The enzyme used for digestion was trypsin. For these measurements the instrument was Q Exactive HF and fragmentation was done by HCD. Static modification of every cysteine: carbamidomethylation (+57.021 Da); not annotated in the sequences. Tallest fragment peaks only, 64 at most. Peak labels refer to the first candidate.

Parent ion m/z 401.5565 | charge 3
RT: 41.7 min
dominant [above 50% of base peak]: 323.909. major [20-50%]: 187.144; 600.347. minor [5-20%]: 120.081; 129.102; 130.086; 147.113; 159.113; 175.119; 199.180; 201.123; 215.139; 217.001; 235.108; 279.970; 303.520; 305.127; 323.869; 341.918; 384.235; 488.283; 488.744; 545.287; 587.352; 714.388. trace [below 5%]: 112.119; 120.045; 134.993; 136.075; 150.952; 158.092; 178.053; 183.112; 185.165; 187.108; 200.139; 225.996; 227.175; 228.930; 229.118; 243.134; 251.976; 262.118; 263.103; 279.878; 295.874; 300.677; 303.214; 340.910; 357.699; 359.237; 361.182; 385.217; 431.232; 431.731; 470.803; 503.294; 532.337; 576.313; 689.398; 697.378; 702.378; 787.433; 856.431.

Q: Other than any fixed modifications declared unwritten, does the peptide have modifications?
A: Modifications to report: none.

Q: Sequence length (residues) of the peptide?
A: Its length is 10 residues.

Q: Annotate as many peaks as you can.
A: 175.119 = y1 +R | 303.214 = y2 +K | 503.294 = y4 +AE | 600.347 = y5 +P | 300.677 = y5^2 | 714.388 = y6 +N | 357.699 = y6^2 | 431.232 = y7^2 +F | 488.744 = y8^2 +D | 545.287 = y9^2 +L | 227.175 = b2 +IL | 158.092 = y1-17 | 199.180 = a2 | 120.081 = imm. F | 431.731 = y7^2 13C

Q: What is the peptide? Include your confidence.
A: ILDFNPAEKR
Chance of being right: 0.99

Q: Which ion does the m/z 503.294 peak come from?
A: That peak, m/z 503.294, is y4: the last 4 residues (AEKR), charge 1+.

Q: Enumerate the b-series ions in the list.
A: b2.